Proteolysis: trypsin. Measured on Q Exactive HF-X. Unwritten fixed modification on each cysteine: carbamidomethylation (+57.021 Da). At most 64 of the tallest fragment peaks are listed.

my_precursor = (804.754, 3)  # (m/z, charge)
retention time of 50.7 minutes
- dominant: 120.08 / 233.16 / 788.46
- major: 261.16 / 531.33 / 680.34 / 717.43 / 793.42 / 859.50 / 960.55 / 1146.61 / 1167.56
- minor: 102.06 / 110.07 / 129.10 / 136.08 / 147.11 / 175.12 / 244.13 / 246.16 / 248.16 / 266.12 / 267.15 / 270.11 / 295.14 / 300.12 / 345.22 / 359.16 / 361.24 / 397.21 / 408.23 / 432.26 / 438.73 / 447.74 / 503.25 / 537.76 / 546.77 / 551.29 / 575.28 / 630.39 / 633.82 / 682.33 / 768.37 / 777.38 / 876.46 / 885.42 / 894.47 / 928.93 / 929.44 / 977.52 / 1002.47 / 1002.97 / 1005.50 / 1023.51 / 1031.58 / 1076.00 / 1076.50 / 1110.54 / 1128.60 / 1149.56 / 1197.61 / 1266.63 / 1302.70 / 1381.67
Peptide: HQATLELTESGVDATAASVVSVAR
Match confidence: 0.99
Modified residues: none
Elemental formula: C101H170N30O38
Intensity explained: 65%
Bonds covered: 20 of 23
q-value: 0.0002
Observed mass: 2411.240 Da
Interpreted peaks:
- 102.06: immonium E
- 110.07: immonium H
- 175.12: y1+
- 244.13: internal SGV
- 246.16: y2+
- 266.12: b2+
- 345.22: y3+
- 359.16: internal SGVD
- 397.21: b7++
- 432.26: y4+
- 438.73: b8-H2O++
- 447.74: b8++
- 503.25: b9-H2O++
- 531.33: y5+
- 546.77: b10-H2O++
- 551.29: b5+
- 575.28: b11-H2O++
- 630.39: y6+
- 633.82: b12++
- 680.34: b6+
- 682.33: b13-H2O++
- 717.43: y7+
- 768.37: b15-H2O++
- 777.38: b15++
- 788.46: y8+
- 793.42: b7+
- 859.50: y9+
- 876.46: b8-H2O+
- 894.47: b8+
- 960.55: y10+
- 1005.50: b9-H2O+
- 1023.51: b9+
- 1031.58: y11+
- 1110.54: b10+
- 1128.60: y12-H2O+
- 1146.61: y12+
- 1149.56: b11-H2O+
- 1167.56: b11+
- 1266.63: b12+
- 1302.70: y14+
- 1381.67: b13+
Probable second peptide in the scan: FLFFSSSSSSHGYSSNTNILTK/3 at m/z 804.39, with y1+ 147.11, y2+ 248.16, b2+ 261.16, y3+ 361.24, b3+ 408.23, y9+ 977.52, y11+ 1197.61